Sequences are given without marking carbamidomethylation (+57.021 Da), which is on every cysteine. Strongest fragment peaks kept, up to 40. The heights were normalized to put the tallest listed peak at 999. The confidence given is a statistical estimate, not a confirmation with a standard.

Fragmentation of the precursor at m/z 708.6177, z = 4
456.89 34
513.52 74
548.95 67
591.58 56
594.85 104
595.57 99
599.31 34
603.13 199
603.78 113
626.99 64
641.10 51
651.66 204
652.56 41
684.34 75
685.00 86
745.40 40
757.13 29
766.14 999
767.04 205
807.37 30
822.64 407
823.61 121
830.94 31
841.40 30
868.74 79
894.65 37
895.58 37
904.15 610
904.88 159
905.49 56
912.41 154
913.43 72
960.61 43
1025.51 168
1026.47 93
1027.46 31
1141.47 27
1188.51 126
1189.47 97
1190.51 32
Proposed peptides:
1. LDLAGELEAIYLYDAHVQATDNVVAK (prob. 0.99)
Modifications: none
Elemental formula: C127H199N31O42
Monoisotopic mass: 2830.4389 Da
Precursor mass error: +1.0 ppm
Matched intensity: 68%
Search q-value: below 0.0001
Explained peaks:
y12^2+	626.99
y14^2+	766.14
y15^2+	822.64
y16^2+	904.15
y16^3+	603.13
y17^2+	960.61
b6	599.31
b8	841.40
b9	912.41
b10	1025.51
b11	1188.51
b11^2+	594.85
b12^2+	651.66
b9 13C	913.43
b10 13C	1026.47
b11 13C	1189.47

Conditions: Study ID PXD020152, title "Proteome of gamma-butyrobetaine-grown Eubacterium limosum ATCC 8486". Species: Eubacterium limosum. The sample: strain: ATCC 8486; genome: CP019962.1; material: cells; treatment: gamma-butyrobetaine as growth substrate; dose: 50 mM; medium: defined anaerobic low salt medium. Proteins were subjected to digestion with trypsin. Instrument: Orbitrap Fusion. Fragments were measured at unit resolution, so match them within 0.5 m/z.